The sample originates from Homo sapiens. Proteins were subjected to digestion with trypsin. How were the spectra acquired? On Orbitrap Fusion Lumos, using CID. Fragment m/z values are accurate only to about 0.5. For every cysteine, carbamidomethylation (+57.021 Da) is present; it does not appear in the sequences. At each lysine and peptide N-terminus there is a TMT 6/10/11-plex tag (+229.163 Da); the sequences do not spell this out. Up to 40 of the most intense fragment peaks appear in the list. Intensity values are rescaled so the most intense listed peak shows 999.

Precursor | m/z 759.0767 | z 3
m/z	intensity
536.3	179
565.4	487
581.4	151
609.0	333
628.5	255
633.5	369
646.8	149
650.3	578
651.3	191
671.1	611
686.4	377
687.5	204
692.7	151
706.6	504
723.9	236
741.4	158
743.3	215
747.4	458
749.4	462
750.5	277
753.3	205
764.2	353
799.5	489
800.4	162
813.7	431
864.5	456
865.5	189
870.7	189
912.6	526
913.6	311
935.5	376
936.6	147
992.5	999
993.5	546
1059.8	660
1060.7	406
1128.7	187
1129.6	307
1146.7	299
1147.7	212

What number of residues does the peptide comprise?
16 residues long.

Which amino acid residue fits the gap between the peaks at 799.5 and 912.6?
The spacing of 113.1 matches leucine or isoleucine (L/I), whose residue mass is 113.1.

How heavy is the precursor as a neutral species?
2274.208 Da; that is (m/z − 1.00728) times 3.

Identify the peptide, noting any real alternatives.
DIVELLFSHGADVNCK
Certainty: 0.99

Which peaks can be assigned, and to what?
536.3 (y2) | 565.4 (y8^2+) | 609.0 (y9^2+) | 650.3 (y3) | 651.3 (y3 13C) | 671.1 (b10^2+) | 686.4 (b4) | 687.5 (b4 13C) | 706.6 (b11^2+) | 749.4 (y4) | 750.5 (y4 13C) | 753.3 (parent-18^3+) | 764.2 (b12^2+) | 799.5 (b5) | 800.4 (b5 13C) | 813.7 (b13^2+) | 864.5 (y5) | 865.5 (y5 13C) | 870.7 (b14^2+) | 912.6 (b6) | 913.6 (b6 13C) | 935.5 (y6) | 936.6 (y6 13C) | 992.5 (y7) | 993.5 (y7 13C) | 1059.8 (b7) | 1060.7 (b7 13C) | 1128.7 (b8-18) | 1129.6 (y8) | 1146.7 (b8) | 1147.7 (b8 13C)

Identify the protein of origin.
Ankyrin repeat domain-containing protein 50 (ANKRD50, Q9ULJ7), residues 927 to 942.

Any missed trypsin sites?
Zero.

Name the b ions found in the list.
b4, b5, b6, b7, b8, b10, b11, b12, b13 and b14.

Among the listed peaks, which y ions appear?
y2, y3, y4, y5, y6, y7, y8 and y9.